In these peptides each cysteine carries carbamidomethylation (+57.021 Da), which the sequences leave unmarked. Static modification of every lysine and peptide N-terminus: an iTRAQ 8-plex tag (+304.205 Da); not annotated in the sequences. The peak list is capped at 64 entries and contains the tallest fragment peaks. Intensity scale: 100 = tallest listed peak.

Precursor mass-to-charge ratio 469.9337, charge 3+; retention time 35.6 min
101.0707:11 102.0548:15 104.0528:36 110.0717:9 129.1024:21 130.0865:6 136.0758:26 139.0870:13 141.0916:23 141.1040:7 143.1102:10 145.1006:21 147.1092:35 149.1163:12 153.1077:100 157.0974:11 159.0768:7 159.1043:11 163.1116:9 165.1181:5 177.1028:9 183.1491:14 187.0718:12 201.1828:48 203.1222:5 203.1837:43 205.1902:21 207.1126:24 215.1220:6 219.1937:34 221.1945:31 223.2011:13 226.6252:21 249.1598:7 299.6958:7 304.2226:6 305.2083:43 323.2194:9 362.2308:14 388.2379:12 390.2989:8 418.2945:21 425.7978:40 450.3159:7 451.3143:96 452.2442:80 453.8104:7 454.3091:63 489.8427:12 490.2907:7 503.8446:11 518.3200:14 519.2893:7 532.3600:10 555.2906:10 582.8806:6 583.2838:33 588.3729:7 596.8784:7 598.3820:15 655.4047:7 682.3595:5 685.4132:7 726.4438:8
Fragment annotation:
451.3143: y1
598.3820: y2
299.6958: y2 2+
655.4047: y3
726.4438: y4
452.2442: b1
583.2838: b2
682.3595: b3
519.2893: b2-CH4SO
555.2906: a2
104.0528: Imm-M
305.2083: cleaved tag
Candidates, best first:
#1 M[Oxidation]MVAGFK	0.99
Modified residues: oxidation on M1 | Calculated mass: 1406.7875 Da | Precursor error: -5.9 ppm | Matched intensity: 28% | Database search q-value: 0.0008 | Measured neutral mass: 1406.779 Da | Residues whose order the peaks leave open: none

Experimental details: Origin (species): Capra hircus. Recorded for this sample: strain: Anhui white goat; material: ovary; itraq mix: prepubertal and pubertal ovaries. The proteins underwent trypsin digestion. Tandem mass spectra were obtained on Q Exactive HF.